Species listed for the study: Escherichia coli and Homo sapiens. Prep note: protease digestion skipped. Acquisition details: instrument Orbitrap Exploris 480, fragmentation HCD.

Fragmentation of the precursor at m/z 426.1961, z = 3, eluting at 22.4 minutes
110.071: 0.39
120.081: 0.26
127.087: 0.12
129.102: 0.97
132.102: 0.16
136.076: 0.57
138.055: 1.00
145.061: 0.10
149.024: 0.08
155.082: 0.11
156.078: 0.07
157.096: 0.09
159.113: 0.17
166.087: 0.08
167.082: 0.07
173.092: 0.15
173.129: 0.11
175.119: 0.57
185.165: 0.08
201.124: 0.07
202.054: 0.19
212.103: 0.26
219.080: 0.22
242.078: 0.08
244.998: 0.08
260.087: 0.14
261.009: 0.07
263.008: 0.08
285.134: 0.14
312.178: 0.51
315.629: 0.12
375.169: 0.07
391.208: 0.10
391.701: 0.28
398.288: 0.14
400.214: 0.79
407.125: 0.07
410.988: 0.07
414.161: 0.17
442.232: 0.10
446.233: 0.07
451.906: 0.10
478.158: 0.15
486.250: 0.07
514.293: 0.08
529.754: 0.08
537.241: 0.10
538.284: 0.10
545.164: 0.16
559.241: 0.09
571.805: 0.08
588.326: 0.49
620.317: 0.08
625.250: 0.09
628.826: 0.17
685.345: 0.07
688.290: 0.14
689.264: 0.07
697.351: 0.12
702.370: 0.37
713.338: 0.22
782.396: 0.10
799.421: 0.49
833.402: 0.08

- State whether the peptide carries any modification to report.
  Yes. The peptide carries the following: oxidation on M2.

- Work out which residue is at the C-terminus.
  Arginine (R)

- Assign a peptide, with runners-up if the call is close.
  AM[Oxidation]SGDPNYLHR
Assignment confidence: confident

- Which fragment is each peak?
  {"y1": 175.12, "y2": 312.18, "y4": 588.33, "y5": 702.37, "y6": 799.42, "y6²⁺": 400.21, "y9²⁺": 529.75, "b2": 219.08, "b5": 478.16, "y5-NH3": 685.35, "y6-NH3": 782.40, "y6-NH3²⁺": 391.70, "b2-CH4SO": 155.08, "b5-CH4SO": 414.16, "internal-SG": 145.06, "internal-PN": 212.10, "internal-SGD-H2O": 242.08, "internal-SGD": 260.09, "internal-PNY": 375.17, "internal-M[Oxidation]SGD": 407.13, "H immonium": 110.07, "Y immonium": 136.08}

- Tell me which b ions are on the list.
  b2 and b5.

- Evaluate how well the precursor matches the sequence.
  The m/z calculates to 426.1961, so the error is -0.1 ppm.

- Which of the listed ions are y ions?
  y1, y2, y4, y5, y6 and y9.

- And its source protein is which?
  Serine/threonine-protein phosphatase 2A 65 kDa regulatory subunit A alpha isoform (PPP2R1A, P30153, Homo sapiens), residues 488 to 498.